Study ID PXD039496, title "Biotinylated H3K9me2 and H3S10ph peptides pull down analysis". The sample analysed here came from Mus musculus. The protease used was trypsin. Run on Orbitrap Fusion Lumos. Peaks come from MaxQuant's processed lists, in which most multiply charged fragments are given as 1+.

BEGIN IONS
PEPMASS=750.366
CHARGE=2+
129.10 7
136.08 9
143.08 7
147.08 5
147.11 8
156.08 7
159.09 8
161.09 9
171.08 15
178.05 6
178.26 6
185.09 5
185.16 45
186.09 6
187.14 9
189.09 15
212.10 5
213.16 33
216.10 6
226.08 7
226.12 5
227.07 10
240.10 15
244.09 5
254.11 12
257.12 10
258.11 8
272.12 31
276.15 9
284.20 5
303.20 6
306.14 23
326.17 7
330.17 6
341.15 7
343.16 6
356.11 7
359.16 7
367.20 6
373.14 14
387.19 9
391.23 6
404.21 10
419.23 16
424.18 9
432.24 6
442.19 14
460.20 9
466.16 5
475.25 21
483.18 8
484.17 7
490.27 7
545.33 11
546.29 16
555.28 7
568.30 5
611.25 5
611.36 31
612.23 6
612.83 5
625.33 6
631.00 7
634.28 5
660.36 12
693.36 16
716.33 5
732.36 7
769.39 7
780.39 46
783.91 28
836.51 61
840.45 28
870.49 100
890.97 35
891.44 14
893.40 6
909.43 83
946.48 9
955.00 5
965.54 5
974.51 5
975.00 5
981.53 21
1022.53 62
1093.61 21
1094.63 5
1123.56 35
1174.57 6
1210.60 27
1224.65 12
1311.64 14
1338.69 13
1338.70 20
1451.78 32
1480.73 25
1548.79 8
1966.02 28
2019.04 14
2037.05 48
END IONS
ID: STTSTIESFAAQEK
Confidence: confident
Modifications: none; Formula: C63H102N16O26; Theoretical neutral mass: 1498.7151 Da; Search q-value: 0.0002; Species: Mus musculus; Neutral mass: 1498.717 Da; Residues whose order the peaks leave open: S1-T2
Fragment assignments: 147.11 (y1); 276.15 (y2); 404.21 (y3); 475.25 (y4); 546.29 (y5); 693.36 (y6); 780.39 (y7); 909.43 (y8); 1022.53 (y9); 1123.56 (y10); 1210.60 (y11); 1311.64 (y12); 189.09 (b2); 129.10 (y1-H2O); 387.19 (y3-NH3); 171.08 (b2-H2O); 272.12 (b3-H2O); 359.16 (b4-H2O); 460.20 (b5-H2O); 161.09 (a2); 306.14 (int(SFA)); 330.17 (int(IES))